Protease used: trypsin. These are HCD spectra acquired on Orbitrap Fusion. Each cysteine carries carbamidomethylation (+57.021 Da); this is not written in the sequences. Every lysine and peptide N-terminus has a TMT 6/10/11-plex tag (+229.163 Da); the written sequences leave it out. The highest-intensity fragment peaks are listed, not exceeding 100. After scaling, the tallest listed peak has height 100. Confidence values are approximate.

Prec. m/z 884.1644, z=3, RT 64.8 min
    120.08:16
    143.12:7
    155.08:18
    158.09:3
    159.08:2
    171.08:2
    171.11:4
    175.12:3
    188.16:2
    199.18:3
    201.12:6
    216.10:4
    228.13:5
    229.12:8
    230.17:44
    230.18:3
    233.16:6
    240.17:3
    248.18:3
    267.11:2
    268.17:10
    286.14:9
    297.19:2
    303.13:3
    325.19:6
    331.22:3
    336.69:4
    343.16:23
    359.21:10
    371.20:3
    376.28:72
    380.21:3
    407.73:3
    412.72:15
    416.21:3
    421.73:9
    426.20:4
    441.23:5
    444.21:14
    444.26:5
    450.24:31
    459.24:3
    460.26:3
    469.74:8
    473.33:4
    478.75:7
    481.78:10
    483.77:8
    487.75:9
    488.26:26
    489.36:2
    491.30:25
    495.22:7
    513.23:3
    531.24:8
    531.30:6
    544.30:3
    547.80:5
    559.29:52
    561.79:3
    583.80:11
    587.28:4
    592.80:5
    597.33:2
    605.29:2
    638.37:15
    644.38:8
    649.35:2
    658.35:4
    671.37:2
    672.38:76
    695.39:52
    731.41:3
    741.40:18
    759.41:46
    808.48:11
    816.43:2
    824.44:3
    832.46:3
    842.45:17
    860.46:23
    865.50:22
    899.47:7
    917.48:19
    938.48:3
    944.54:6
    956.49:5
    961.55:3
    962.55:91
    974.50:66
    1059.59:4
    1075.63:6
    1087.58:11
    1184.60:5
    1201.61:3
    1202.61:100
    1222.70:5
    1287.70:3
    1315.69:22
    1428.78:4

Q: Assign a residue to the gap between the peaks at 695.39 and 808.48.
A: Observed 113.09, residue mass 113.08, matched to leucine or isoleucine (L/I).

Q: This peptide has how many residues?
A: It has 21 residues.

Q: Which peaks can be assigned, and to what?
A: 376.28: y1 +K, 491.30: y2 +D, 638.37: y3 +F, 695.39: y4 +G, 808.48: y5 +L, 865.50: y6 +G, 962.55: y7 +P, 481.78: y7²⁺, 1075.63: y8 +L, 1222.70: y9 +F, 359.21: b1 +E, 488.26: b2 +E, 559.29: b3 +A, 672.38: b4 +L, 759.41: b5 +S, 860.46: b6 +T, 917.48: b7 +G, 974.50: b8 +G, 1087.58: b9 +L, 1202.61: b10 +D, 1315.69: b11 +L, 1428.78: b12 +I, 944.54: y7-H2O, 741.40: b5-H2O, 842.45: b6-H2O, 899.47: b7-H2O, 956.49: b8-H2O, 1184.60: b10-H2O, 331.22: a1, 460.26: a2, 531.30: a3, 644.38: a4, 731.41: a5, 832.46: a6, 1059.59: a9, 1287.70: a11, 143.12: int GL-CO, 155.08: int PG, 159.08: int TG, 171.11: int GL, 201.12: int LS, 216.10: int TGG, 228.13: int GGL, 229.12: int LD, 268.17: int LPG, 286.14: int GLD, 303.13: int STGG, 325.19: int PGLG, 343.16: int GGLD, 587.28: int PGLGFD, 120.08: Imm-F, 230.17: whole tag

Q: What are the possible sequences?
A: EEALSTGGLDLIFLPGLGFDK
Probability correct: 0.99
Other candidates: none found

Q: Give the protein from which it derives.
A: 5-formyltetrahydrofolate cyclo-ligase (Mthfs, A0ABK0LXC0), residues 121 to 141.

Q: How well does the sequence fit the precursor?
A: m/z calculated: 884.1630. Resulting error: +1.6 ppm.